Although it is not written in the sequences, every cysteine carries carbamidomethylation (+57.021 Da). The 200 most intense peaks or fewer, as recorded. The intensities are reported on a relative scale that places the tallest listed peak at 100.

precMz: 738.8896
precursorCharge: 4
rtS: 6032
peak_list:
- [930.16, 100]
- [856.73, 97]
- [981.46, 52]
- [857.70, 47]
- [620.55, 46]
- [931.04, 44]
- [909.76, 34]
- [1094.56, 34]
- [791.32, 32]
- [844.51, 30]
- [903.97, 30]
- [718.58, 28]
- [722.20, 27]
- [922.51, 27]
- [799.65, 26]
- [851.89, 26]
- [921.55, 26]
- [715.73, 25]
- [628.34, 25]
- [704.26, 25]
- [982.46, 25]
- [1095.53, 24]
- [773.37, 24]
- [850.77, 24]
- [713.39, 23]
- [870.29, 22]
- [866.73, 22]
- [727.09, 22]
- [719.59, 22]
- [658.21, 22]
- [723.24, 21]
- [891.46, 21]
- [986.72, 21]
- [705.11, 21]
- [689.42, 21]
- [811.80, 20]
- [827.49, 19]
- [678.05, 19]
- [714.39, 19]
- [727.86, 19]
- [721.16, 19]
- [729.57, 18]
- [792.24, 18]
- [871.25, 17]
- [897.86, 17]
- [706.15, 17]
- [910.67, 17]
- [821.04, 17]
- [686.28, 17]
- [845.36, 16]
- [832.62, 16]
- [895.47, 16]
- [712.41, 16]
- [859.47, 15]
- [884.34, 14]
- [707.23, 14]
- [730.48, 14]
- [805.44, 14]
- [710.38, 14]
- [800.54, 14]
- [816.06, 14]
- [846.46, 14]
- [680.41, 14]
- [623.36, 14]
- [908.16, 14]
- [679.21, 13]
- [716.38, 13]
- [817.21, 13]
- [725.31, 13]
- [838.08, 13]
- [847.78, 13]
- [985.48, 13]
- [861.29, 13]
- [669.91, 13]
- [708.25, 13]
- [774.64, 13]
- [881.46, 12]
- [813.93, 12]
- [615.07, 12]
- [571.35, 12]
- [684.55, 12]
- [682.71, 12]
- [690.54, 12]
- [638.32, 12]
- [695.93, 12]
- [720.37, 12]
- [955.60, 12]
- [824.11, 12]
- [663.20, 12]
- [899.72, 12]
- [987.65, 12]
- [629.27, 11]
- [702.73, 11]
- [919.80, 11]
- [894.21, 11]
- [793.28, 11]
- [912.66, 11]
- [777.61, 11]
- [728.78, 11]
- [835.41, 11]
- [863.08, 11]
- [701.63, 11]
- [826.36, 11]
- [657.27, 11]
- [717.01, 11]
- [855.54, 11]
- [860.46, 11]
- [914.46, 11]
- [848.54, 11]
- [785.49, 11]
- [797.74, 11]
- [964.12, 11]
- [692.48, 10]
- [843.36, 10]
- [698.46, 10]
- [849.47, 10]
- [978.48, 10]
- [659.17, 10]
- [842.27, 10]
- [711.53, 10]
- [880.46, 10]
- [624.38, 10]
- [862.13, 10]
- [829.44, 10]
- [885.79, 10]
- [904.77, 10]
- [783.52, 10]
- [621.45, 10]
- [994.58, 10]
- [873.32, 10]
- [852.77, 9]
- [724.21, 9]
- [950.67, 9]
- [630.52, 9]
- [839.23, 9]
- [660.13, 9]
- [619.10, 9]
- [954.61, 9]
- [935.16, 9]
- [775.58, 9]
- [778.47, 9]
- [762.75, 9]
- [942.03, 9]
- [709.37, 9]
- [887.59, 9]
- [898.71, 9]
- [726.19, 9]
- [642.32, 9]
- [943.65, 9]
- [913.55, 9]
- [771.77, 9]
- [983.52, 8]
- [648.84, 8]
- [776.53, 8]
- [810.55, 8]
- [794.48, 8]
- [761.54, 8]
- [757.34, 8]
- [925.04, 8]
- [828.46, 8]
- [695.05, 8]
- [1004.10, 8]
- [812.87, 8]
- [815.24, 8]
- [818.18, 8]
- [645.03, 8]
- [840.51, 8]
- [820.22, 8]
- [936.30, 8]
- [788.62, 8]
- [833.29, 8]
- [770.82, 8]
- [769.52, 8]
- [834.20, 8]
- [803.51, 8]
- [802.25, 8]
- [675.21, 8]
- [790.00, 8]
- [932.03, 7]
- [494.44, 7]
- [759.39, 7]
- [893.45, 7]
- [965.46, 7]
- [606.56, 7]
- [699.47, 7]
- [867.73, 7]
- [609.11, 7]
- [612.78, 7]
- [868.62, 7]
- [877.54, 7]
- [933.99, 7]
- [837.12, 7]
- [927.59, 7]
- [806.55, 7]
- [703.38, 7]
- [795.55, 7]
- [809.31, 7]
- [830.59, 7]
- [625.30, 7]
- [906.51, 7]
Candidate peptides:
* IIGPLEDNELFNQDDFHLLENIILK	90%
PTMs: none
Molecular formula: C135H210N32O42
Theoretical neutral mass: 2951.5280 Da
Cleavages seen: 7 of 24
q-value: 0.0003
From protein: UDP-glucose:glycoprotein glucosyltransferase 1 (Uggt1, Q6P5E4)
Protein positions: 899-923
Taxon: Mus musculus
Measured neutral mass: 2951.529 Da
Residues whose order the peaks leave open: G3-L5, D7-E9, N12-H17, L18-K25
Fragment annotation: {"955.60": "y8+", "856.73": "y14++", "930.16": "y15++", "909.76": "y23+++", "494.44": "b5+", "623.36": "b6+", "981.46": "b9+", "1094.56": "b10+", "620.55": "y15+++ or y10++", "982.46": "b9+ iso1", "1095.53": "b10+ iso1"}

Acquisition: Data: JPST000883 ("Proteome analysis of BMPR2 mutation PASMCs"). Species: Mus musculus. Sample details: material: pulmonary artery smooth muscle cells; treatment: hypoxia. Digestion was done with trypsin. Acquisition was done on Orbitrap Fusion ETD. Fragment m/z values are accurate only to about 0.5.